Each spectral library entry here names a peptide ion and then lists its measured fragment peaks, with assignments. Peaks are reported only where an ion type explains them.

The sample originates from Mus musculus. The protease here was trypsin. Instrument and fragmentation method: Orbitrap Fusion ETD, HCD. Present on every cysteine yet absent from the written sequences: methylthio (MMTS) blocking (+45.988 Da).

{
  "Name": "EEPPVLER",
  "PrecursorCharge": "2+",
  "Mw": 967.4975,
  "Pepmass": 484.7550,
  "data": [[175.119, 59, "y1"], [287.136, 10, "y2-17"], [304.163, 17, "y2"], [307.188, 8, "y5^2"], [338.136, 25, "b3-18"], [417.248, 41, "y3"], [613.369, 100, "y5"]]
}
Confidence: secure